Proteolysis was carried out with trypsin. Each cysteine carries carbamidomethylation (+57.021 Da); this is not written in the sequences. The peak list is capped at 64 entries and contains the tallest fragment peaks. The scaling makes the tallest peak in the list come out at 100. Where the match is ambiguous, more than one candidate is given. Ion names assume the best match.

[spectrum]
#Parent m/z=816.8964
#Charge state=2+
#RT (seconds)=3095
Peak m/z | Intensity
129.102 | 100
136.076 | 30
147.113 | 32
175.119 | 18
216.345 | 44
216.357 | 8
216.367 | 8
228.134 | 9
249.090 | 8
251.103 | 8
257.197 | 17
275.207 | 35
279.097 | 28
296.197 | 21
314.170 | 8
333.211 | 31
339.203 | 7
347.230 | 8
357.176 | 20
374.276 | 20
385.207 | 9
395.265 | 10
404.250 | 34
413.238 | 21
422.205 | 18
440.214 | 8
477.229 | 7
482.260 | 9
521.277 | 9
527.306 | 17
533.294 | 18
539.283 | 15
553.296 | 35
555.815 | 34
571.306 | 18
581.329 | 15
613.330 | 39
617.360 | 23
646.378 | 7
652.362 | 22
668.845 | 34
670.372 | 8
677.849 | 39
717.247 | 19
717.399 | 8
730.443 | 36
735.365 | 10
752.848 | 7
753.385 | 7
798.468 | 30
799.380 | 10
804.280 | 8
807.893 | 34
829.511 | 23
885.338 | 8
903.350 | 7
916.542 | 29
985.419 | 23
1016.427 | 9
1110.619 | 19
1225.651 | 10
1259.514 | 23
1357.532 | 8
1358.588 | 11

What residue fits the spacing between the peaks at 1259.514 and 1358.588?
The difference is 99.074, which corresponds to valine (V), residue mass 99.068.

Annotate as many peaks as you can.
{"129.102": "y_1-H2O", "136.076": "immonium Y", "147.113": "y_1", "228.134": "internal-IN", "251.103": "a_2", "257.197": "y_2-H2O", "275.207": "y_2", "279.097": "b_2", "357.176": "internal-INE", "374.276": "y_3", "527.306": "y_9 2+", "555.815": "y_10 2+", "613.330": "y_11 2+", "617.360": "y_5", "668.845": "y_12-H2O 2+", "677.849": "y_12 2+", "717.247": "b_6", "730.443": "y_6", "735.365": "y_13 2+", "804.280": "b_7", "807.893": "precursor-H2O 2+", "829.511": "y_7", "885.338": "b_8-H2O", "903.350": "b_8", "916.542": "y_8", "1016.427": "b_9", "1110.619": "y_10", "1225.651": "y_11", "1259.514": "b_11", "1358.588": "b_12"}

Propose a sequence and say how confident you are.
YDEN[Deamidated]GHSVINEVKK
ID confidence: 99%